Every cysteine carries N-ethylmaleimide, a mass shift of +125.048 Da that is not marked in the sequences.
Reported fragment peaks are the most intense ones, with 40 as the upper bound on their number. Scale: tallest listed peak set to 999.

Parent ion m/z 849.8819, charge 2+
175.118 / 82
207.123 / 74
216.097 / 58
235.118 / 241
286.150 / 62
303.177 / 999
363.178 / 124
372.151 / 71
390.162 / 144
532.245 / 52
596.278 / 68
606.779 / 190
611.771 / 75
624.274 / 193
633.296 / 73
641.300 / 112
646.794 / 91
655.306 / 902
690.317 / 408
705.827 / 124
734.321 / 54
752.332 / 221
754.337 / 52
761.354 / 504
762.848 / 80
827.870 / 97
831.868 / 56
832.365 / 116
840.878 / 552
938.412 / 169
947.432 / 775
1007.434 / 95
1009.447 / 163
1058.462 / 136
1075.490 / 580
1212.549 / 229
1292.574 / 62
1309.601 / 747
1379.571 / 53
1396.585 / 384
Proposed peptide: SSNTPHQWAGTNDQR (99%)
Modified residues: none | Elemental formula: C69H103N25O26 | Theoretical neutral mass: 1697.7506 Da | Bond coverage: 12 of 14 | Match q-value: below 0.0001 | Peptide ends: one end was not made by the enzyme | Order not fixed by the main ion series: N12-D13
Marked peaks: y(1) = 175.118, y(2) = 303.177, y(4) = 532.245, y(5) = 633.296, y(6) = 690.317, y(7) = 761.354, y(8) = 947.432, y(9) = 1075.490, y(10) = 1212.549, y(10)++ = 606.779, y(11) = 1309.601, y(11)++ = 655.306, y(12)++ = 705.827, y(13)++ = 762.848, b(4) = 390.162, b(6) = 624.274, b(7) = 752.332, b(8) = 938.412, b(9) = 1009.447, b(13) = 1396.585, y(2)-NH3 = 286.150, y(9)-NH3 = 1058.462, y(11)-NH3 = 1292.574, y(11)-NH3++ = 646.794, y(13)-NH3++ = 754.337, b(4)-H2O = 372.151, b(7)-H2O = 734.321, b(13)-NH3 = 1379.571, a(6) = 596.278, precursor-H2O++ = 840.878, internal-PH-CO = 207.123, internal-NT = 216.097, internal-PH = 235.118, internal-PHQ = 363.178

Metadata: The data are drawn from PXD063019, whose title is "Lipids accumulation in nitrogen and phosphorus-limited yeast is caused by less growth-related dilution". Species listed for the study: Yarrowia lipolytica and Rhodotorula toruloides. Sample conditions: strain: IFO0880; material: cells; method: label-free data-dependent acquisition, Orbitrap Fusion Lumos. Proteins were subjected to digestion with trypsin. Precursors were fragmented using HCD.